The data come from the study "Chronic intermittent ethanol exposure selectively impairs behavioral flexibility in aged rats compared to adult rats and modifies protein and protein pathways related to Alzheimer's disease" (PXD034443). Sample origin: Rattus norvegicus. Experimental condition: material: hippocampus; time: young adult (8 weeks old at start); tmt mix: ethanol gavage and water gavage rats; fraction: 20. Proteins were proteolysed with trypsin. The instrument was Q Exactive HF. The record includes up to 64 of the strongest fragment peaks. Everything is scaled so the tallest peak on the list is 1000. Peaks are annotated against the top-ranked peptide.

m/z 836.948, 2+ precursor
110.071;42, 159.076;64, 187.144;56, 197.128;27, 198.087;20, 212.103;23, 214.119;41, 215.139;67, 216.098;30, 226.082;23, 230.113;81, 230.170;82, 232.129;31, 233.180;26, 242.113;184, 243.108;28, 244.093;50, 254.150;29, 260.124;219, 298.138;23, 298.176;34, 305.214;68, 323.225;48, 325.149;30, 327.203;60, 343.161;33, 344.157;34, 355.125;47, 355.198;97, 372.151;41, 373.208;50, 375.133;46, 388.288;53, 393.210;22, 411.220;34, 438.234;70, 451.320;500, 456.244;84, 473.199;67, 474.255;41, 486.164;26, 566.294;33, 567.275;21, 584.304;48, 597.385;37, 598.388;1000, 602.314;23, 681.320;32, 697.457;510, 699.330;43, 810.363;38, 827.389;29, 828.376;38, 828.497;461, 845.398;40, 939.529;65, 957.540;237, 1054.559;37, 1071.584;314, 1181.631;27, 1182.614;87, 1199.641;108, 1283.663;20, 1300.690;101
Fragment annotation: 159.076 b2; 187.144 TL-CO internal; 197.128 TL-H2O internal; 212.103 TQ-H2O internal; 215.139 TL internal; 216.098 NE-CO internal; 226.082 NE-H2O internal; 230.113 TQ internal; 232.129 a3; 242.113 b3-H2O; 243.108 QN internal; 244.093 NE internal; 260.124 b3; 305.214 intact tag; 344.157 TQN internal; 355.198 b4-H2O; 372.151 QNE internal; 373.208 b4; 375.133 NEM internal; 451.320 y1; 456.244 b5-H2O; 473.199 TQNE internal; 474.255 b5; 584.304 b6-H2O; 598.388 y2; 602.314 b6; 697.457 y3; 699.330 b7-NH3; 827.389 b8-H2O; 828.376 b8-NH3; 828.497 y4; 845.398 b8; 939.529 y5-H2O; 957.540 y5; 1054.559 y6-NH3; 1071.584 y6; 1181.631 y7-H2O; 1182.614 y7-NH3; 1199.641 y7; 1283.663 y8-NH3; 1300.690 y8
What it could be:
1. TGTLTQNEMVFK(tmtpro) (confident, 99%)
Theoretical neutral mass: 1671.8826 Da | Matched intensity: 85% | Cleavages seen: 10 of 11 | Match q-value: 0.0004 | Observed mass: 1671.881 Da